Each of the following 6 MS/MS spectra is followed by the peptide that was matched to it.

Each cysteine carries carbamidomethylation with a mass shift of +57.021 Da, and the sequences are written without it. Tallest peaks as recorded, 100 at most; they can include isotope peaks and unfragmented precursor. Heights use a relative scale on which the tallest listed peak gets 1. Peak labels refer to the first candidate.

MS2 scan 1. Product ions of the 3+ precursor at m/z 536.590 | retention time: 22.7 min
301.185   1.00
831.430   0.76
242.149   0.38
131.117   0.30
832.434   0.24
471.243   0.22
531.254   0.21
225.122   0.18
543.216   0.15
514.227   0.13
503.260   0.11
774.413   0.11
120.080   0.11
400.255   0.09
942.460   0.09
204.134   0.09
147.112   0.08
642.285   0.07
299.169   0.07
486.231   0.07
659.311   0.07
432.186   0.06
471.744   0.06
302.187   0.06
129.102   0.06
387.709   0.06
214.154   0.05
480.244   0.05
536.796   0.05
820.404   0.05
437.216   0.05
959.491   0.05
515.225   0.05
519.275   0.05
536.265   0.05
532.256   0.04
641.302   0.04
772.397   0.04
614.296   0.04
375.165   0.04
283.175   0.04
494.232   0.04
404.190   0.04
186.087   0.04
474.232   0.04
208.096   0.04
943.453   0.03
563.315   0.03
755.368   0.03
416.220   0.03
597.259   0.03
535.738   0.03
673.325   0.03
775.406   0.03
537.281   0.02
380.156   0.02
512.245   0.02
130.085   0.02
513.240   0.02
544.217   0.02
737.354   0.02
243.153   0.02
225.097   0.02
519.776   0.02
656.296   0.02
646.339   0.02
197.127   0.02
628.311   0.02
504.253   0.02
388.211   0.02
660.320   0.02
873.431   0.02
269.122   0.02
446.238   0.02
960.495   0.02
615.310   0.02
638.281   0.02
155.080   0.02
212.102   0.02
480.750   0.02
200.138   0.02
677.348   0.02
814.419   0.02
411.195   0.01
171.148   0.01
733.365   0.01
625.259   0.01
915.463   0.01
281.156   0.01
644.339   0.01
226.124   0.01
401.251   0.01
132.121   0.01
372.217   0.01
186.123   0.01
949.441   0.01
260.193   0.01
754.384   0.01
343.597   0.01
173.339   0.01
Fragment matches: y1 147.11, y5 646.34, y6 733.37, y7 820.40, y8 949.44, b2 225.10, b4 411.20, b5 512.25, b6 659.31, y1-H2O 129.10, y1-NH3 130.09, b5-H2O 494.23, b6-H2O 641.30, imm F 120.08, b6 13C 660.32
Top hit: HSSVTFESSEQLEK 90%
Calculated mass: 1606.7475 Da
Share of listed intensity explained: 9%
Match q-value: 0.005
Residues the ladder does not order: H1-S2, S3-V4, E10-E13

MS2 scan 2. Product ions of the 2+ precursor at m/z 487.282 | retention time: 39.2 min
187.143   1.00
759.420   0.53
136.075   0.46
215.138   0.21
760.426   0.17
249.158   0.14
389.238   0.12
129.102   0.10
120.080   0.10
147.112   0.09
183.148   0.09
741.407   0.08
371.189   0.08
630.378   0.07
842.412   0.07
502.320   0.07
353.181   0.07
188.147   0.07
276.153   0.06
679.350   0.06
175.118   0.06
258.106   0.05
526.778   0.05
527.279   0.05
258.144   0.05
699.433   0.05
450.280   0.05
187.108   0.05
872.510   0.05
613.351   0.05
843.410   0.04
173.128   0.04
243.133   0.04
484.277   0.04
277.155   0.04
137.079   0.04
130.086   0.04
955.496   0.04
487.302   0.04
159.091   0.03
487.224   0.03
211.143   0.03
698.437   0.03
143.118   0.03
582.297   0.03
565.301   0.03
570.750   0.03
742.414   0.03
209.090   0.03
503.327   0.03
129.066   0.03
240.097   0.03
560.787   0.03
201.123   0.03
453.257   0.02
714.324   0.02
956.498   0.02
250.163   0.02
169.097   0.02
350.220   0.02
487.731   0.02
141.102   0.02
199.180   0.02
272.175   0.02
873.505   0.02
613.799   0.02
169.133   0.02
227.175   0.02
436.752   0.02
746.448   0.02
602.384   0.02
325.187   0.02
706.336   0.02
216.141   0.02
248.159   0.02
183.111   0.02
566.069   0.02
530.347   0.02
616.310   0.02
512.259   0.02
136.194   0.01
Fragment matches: y1 147.11, y2 276.15, y3 389.24, y4 502.32, y5 630.38, y6 759.42, y7 872.51, y7^2 436.75, b2 215.14, y1-H2O 129.10, y1-NH3 130.09, y2-H2O 258.14, y5-NH3 613.35, y6-H2O 741.41, a2 187.14, internal LL-CO 199.18, internal LL 227.18, internal EQ-H2O 240.10, internal LE 243.13, internal EQ 258.11, internal LEQ-H2O 353.18, internal LEQ 371.19, internal LEQL 484.28, a2 13C 188.15, b2 13C 216.14, y4 13C 503.33, y6-H2O 13C 742.41, y6 13C 760.43
Top hit: TLEQLLEK 98%
Calculated mass: 972.5492 Da
Share of listed intensity explained: 58%
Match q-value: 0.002
Residues the ladder does not order: none

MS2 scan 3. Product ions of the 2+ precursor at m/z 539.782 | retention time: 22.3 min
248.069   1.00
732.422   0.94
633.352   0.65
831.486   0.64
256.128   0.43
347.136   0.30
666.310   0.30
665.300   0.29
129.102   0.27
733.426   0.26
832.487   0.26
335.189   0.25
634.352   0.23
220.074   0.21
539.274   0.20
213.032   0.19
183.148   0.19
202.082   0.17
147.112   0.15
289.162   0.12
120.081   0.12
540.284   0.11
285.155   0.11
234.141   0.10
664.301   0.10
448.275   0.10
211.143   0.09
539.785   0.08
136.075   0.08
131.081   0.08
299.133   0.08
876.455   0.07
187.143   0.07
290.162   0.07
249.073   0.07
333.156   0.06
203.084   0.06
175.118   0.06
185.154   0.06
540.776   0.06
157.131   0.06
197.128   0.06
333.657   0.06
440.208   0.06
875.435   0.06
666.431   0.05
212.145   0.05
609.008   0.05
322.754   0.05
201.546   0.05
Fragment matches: y1 147.11, y2 234.14, y3 335.19, y4 448.28, y6 633.35, y7 732.42, y8 831.49, b2 248.07, b3 347.14, y1-H2O 129.10, a2 220.07, internal VGQ 285.16, b2 13C 249.07, y6 13C 634.35, y7 13C 733.43, y8 13C 832.49
Top hit: SCVVGQITSK 99%
Calculated mass: 1077.5488 Da
Share of listed intensity explained: 60%
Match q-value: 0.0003
Residues the ladder does not order: S1-C2, G5-Q6

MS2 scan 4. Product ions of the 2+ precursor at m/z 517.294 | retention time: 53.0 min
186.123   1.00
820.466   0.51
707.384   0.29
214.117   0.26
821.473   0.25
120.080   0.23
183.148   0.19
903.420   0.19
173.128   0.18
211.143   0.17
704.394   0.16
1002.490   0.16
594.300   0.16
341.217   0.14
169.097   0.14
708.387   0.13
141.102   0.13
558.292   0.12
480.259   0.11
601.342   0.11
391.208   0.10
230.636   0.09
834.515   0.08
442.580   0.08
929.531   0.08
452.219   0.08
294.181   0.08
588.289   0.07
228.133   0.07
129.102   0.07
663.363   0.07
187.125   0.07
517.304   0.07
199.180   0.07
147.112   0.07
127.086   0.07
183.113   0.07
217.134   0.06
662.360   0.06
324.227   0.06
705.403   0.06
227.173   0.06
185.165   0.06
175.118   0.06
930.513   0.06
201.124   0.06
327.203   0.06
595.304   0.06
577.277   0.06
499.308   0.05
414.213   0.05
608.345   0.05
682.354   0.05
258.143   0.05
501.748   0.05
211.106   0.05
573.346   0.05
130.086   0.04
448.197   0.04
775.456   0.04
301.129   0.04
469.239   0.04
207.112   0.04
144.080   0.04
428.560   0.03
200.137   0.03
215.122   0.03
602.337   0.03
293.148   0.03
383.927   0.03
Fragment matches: y1 147.11, y2 294.18, y3 480.26, y4 594.30, y5 707.38, y6 820.47, b2 214.12, b3 327.20, y1-H2O 129.10, y1-NH3 130.09, y4-NH3 577.28, a2 186.12, internal II-CO 199.18, internal IN-CO 200.14, internal II 227.17, internal IN 228.13, internal NW 301.13, internal IIN 341.22, internal INW 414.21, internal NWF 448.20, imm F 120.08, a2 13C 187.13, b2 13C 215.12, y4 13C 595.30, y5 13C 708.39, y6 13C 821.47
Top hit: NVIINWFK 99%
Calculated mass: 1032.5757 Da
Share of listed intensity explained: 53%
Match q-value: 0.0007
Residues the ladder does not order: N1-V2

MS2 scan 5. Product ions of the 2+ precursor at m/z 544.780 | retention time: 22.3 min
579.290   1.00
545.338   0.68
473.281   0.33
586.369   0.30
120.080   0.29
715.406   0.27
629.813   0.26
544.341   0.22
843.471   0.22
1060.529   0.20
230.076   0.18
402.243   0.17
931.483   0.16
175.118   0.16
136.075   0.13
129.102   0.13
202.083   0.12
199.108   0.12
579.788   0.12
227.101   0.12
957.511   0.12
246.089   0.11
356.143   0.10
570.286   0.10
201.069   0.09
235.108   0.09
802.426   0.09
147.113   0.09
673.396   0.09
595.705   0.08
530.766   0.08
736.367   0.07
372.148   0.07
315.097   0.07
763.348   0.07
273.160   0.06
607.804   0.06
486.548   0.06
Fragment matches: y1 175.12, y4 402.24, y5 473.28, y6 586.37, y7 715.41, y8 843.47, y9 957.51, b2 246.09, b3-H2O 356.14, internal NQE 372.15
Top hit: MNQELAGAVR 99%
Calculated mass: 1087.5444 Da
Share of listed intensity explained: 28%
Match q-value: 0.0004
Residues the ladder does not order: G7-V9

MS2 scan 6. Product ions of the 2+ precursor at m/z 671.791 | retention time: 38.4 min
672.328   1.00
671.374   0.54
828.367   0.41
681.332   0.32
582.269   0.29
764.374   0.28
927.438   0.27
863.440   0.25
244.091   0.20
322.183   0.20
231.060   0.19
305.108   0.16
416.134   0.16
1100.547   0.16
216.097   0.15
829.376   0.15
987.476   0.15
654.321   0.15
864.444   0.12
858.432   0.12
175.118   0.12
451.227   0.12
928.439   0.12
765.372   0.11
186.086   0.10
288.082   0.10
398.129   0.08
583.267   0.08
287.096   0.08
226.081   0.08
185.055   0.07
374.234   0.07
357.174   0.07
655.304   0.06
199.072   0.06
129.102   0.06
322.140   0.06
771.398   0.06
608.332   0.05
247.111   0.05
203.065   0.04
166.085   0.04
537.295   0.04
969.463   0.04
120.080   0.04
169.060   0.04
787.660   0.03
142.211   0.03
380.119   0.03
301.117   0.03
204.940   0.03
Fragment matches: y1 175.12, y2 322.18, y3 451.23, y4 582.27, y5 681.33, y6 828.37, y7 927.44, b2 231.06, b3 288.08, b4 416.13, y6-CH4SO 764.37, y7-CH4SO 863.44, b4-H2O 398.13, a2 203.07, internal GQ 186.09, internal VM[+15.9949] 247.11, imm F 120.08, y6-CH4SO 13C 765.37, y6 13C 829.38, y7-CH4SO 13C 864.44, y7 13C 928.44
Top hit: DDGQVM[+15.9949]VMEFR 99%
Calculated mass: 1341.5693 Da
Share of listed intensity explained: 48%
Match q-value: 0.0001
Residues the ladder does not order: none

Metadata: organism=Caenorhabditis elegans. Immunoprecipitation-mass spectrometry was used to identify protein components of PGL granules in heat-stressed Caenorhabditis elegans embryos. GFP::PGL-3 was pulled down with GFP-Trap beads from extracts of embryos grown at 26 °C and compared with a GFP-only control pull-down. Proteolytic enzyme: trypsin. Peptides were fragmented with HCD and the spectra were recorded on Orbitrap Exploris 480.